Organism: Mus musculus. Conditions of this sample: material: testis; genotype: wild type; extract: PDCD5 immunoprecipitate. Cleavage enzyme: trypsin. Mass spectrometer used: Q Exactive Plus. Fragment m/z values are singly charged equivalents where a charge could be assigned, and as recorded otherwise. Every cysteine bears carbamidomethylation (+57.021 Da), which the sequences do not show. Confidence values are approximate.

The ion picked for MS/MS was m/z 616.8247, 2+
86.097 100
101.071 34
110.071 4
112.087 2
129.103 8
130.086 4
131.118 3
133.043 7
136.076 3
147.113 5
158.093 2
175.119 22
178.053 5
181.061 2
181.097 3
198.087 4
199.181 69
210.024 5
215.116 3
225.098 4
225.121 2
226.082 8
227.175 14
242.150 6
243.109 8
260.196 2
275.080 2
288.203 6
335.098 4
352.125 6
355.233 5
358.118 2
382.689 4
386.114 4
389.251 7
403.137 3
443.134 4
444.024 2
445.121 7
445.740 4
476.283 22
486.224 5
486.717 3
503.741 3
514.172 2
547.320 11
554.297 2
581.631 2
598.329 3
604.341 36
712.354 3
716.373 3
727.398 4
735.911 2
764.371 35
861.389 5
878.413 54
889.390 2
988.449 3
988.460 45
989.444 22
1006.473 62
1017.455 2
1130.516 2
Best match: LIQNCGASTIR (prob. 0.99)
Modifications: only the fixed ones; Error: +0.4 ppm; Share of listed intensity explained: 82%; Bonds covered: 9 of 10; Protein match: T-complex protein 1 subunit gamma (Cct3, P80318); Protein positions: 451-461; Taxon: Mus musculus; Measured neutral mass: 1231.635 Da; Residues the ladder does not order: none
Peak labels:
m/z 175.119: y1
m/z 288.203: y2
m/z 389.251: y3
m/z 476.283: y4
m/z 547.320: y5
m/z 604.341: y6
m/z 764.371: y7
m/z 382.689: y7^2+
m/z 878.413: y8
m/z 1006.473: y9
m/z 503.741: y9^2+
m/z 227.175: b2
m/z 355.233: b3
m/z 158.093: y1-17
m/z 861.389: y8-17
m/z 988.460: y9-18
m/z 989.444: y9-17
m/z 199.181: a2
m/z 215.116: int(QN-28)
m/z 242.150: int(IQ)
m/z 243.109: int(QN)
m/z 275.080: int(NC)
m/z 403.137: int(QNC)
m/z 86.097: Imm-L/I
m/z 101.071: Imm-Q
m/z 112.087: Imm-R-17
m/z 133.043: Imm-C(cam)